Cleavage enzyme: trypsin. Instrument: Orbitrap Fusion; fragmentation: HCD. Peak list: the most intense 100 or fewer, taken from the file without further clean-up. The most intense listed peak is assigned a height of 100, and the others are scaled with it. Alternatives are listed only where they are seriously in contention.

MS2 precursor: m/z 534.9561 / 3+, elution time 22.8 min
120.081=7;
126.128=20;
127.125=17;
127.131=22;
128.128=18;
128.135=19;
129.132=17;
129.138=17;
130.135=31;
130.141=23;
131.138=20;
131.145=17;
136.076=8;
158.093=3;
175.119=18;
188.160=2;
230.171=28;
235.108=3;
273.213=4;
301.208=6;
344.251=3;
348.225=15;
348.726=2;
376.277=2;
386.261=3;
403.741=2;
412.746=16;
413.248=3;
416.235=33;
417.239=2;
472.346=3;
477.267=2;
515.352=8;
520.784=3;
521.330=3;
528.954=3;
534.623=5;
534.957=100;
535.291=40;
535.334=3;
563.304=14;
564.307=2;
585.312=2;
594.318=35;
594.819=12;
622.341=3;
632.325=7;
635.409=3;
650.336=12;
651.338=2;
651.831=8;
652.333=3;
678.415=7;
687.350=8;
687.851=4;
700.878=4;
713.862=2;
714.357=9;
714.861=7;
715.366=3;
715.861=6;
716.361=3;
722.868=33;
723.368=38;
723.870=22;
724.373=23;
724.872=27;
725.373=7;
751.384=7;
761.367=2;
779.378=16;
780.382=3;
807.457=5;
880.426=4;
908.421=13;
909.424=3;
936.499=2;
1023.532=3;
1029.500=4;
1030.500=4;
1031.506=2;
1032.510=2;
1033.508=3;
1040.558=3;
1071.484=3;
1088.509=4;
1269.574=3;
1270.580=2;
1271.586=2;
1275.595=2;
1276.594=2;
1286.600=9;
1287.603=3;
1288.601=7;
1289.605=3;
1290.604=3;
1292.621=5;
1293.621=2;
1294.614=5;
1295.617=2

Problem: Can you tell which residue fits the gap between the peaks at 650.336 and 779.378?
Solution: With a residue mass of 129.043, glutamate (E) matches the gap of 129.042.

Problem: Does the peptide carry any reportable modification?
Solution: Yes. To be listed: a TMT 6/10/11-plex tag on the N-terminus and a TMT 6/10/11-plex tag on K8.

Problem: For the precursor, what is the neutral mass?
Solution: Multiplying (m/z − 1.00728) by 3 gives a neutral mass of 1601.846 Da.

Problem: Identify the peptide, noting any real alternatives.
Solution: [TMT6plex]-ADFSEEYK[TMT6plex]R [99%]

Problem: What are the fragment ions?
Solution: imm(F) 120.081 | tag reporter 126.128 | tag reporter 127.125 | tag reporter 127.131 | tag reporter 128.128 | tag reporter 128.135 | tag reporter 129.132 | tag reporter 129.138 | tag reporter 130.135 | tag reporter 130.141 | tag reporter 131.138 | tag reporter 131.145 | imm(Y) 136.076 | y1-NH3 158.093 | y1 175.119 | cleaved tag 230.171 | internal-FS 235.108 | a1 273.213 | b1 301.208 | y3²⁺ 348.225 | y3²⁺ isotope 348.726 | y4-H2O²⁺ 403.741 | y4²⁺ 412.746 | y4²⁺ isotope 413.248 | b2 416.235 | b2 isotope 417.239 | y5²⁺ 477.267 | y2-NH3 515.352 | y6²⁺ 520.784 | internal-YK[TMT6plex] 521.330 | prec-H2O³⁺ 528.954 | prec³⁺ 534.957 | prec³⁺ isotope 535.291 | b3 563.304 | b3 isotope 564.307 | y7-H2O²⁺ 585.312 | y7²⁺ 594.318 | y7²⁺ isotope 594.819 | a4 622.341 | b4-H2O 632.325 | b4 650.336 | b4 isotope 651.338 | y8²⁺ 651.831 | y8²⁺ isotope 652.333 | y3-NH3 678.415 | a5 751.384 | b5-H2O 761.367 | b5 779.378 | b5 isotope 780.382 | y4-NH3 807.457 | a6 880.426 | b6 908.421 | b6 isotope 909.424 | y5-NH3 936.499 | y6-NH3 1023.532 | y6 1040.558 | b7 1071.484

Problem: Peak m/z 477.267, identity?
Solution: The ion at m/z 477.267 is y5²⁺, corresponding to the last 5 residues (EEYKR), charge 2+.

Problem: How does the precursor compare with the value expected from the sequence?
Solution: The calculated m/z comes out at 534.9558, for an error of +0.6 ppm.